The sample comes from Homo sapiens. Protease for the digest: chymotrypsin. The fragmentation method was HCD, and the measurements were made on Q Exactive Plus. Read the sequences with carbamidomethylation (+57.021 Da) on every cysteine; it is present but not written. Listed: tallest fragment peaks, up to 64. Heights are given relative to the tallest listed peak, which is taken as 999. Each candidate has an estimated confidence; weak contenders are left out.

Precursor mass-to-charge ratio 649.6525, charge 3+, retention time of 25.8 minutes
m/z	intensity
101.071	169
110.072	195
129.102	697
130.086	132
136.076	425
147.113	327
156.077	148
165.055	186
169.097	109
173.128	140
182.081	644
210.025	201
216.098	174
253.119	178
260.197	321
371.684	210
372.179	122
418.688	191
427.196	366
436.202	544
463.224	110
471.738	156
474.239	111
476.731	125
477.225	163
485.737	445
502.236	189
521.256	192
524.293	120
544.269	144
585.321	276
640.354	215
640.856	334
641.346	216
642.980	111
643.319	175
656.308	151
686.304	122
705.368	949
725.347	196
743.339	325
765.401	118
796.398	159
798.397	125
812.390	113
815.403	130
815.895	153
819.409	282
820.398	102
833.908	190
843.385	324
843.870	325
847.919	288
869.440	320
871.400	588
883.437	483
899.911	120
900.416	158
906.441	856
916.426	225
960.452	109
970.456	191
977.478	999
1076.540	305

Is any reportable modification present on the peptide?
No.

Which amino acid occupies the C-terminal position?
That is tyrosine (Y).

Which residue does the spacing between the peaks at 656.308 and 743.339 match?
The gap is 87.031, which matches serine (S), residue mass 87.032.

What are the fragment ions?
y1 +Y at 182.081 | y2 +A at 253.119 | y6 at 705.368 | y7 +N at 819.409 | y8 +S at 906.441 | y9 +A at 977.478 | y10 +V at 1076.540 | b5 at 502.236 | b7 +PG at 656.308 | b8 +S at 743.339 | b8^2 at 372.179 | b9 +Q at 871.400 | b9^2 at 436.202 | b10 +V at 970.456 | b10^2 at 485.737 | b11^2 +A at 521.256 | b16^2 at 812.390 | b17^2 +A at 847.919 | b18^2 +A at 883.437 | y9-NH3 at 960.452 | b9-H2O^2 at 427.196 | b10-H2O^2 at 476.731 | b10-NH3^2 at 477.225 | a5 at 474.239 | SQ internal at 216.098 | PRQAA internal at 524.293 | imm. Q at 101.071 | imm. Y at 136.076

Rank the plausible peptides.
GSRNSPGSQVASNPRQAAY
Confidence in the match: near certain

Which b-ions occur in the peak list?
b5, b7, b8, b9, b10, b11, b16, b17 and b18.

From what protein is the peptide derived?
5'-3' exoribonuclease 2 (XRN2, Q9H0D6), residues 444 to 462.

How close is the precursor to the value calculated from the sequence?
A theoretical m/z of 649.6524 puts the error at +0.1 ppm.

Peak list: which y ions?
y1, y2, y6, y7, y8, y9 and y10.